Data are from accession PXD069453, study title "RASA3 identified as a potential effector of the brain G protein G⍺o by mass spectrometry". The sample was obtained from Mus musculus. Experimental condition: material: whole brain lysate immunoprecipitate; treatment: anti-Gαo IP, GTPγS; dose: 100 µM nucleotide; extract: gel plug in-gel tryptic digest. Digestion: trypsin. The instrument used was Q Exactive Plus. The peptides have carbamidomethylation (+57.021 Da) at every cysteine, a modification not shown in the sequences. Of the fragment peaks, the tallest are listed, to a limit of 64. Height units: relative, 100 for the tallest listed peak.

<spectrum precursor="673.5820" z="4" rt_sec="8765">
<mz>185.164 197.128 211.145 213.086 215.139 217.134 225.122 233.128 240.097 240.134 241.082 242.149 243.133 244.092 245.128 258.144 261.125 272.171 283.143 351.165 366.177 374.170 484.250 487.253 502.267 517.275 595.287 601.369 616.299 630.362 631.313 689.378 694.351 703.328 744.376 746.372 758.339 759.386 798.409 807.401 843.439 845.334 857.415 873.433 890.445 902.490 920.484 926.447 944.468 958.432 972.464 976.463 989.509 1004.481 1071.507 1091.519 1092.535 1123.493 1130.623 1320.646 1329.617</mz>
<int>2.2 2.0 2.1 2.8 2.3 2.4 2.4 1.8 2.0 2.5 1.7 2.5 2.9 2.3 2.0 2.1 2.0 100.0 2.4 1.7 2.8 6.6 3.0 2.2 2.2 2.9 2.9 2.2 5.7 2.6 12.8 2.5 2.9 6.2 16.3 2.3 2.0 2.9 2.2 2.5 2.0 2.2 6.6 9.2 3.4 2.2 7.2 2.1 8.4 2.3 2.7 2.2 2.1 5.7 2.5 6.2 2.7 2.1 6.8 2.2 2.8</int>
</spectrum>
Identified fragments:
y(2) +PR: 272.171
y(4) +PD: 484.250
y(6) +PY: 744.376
y(7) +V: 843.439
y(8) +E: 972.464
b(2) +KE: 258.144
b(4) +PF: 502.267
b(5) +E: 631.313
b(7) +LE: 873.433
b(8) +A: 944.468
b(20)^3: 807.401
y(9)-H2O: 1091.519
b(2)-H2O: 240.134
b(8)-H2O: 926.447
VP internal: 197.128
PD internal: 213.086
EL-CO internal: 215.139
PF-CO internal: 217.134
EL-H2O internal: 225.122
PY-CO internal: 233.128
EL internal: 243.133
PF internal: 245.128
PY internal: 261.125
HEV internal: 366.177
EPF internal: 374.170
PFEL internal: 487.253
PFELE internal: 616.299
Proposed sequence: KEPFELEAFYTNLHEVPYPDPR
ID confidence: 90%
Other contenders: none close
Molecular formula: C126H179N29O37; Calculated monoisotopic mass: 2690.3017 Da; Precursor mass error: -1.0 ppm; Share of listed intensity explained: 67%; Bonds covered: 10 of 21; Protein: Heat shock 70 kDa protein 4L (Hspa4l, P48722); Precursor neutral mass: 2690.299 Da; Residues whose order the peaks leave open: K1-E2, P3-F4, L6-E7, F9-H14, P17-Y18, P19-D20, P21-R22